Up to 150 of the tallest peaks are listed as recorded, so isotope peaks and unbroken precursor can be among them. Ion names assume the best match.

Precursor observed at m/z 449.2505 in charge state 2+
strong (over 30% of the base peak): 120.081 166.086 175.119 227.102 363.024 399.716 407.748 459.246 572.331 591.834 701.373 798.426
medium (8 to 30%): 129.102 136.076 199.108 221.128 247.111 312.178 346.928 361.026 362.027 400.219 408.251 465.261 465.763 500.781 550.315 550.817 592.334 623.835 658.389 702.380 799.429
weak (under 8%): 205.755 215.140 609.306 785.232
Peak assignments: 399.716 (y6 2+); 701.373 (y5); 572.331 (y4); 120.081 (imm F); 175.119 (y1); 227.102 (int PE); 459.246 (y3); 798.426 (y6); 199.108 (int PE-CO); 400.219 (y6 2+ iso1); 702.380 (y5 iso1); 312.178 (y2); 799.429 (y6 iso1)
Possible sequences:
1. VPEIFHR 99%
Modifications: none | Theoretical neutral mass: 896.4868 Da | Intensity explained: 56% | Backbone bonds with an ion: 6 of 6 | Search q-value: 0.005 | From protein: DNA topoisomerase 3-alpha (TOP3A, Q13472) | Position in protein: 263-269 | Protein's organism: Homo sapiens | Neutral mass: 896.486 Da | Specificity: one end was not made by the enzyme

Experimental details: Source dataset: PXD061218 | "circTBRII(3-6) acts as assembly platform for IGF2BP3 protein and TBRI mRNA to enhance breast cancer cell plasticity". The sample material stems from Homo sapiens. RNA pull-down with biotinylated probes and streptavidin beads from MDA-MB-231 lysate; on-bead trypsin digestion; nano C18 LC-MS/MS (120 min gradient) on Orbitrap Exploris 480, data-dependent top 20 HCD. The sample: strain: MDA-MB-231; material: cell lysate; extract: RNA pull-down with biotinylated antisense probe, on-bead tryptic digest. enzyme=trypsin. Acquisition details: instrument Orbitrap Exploris 480, fragmentation HCD.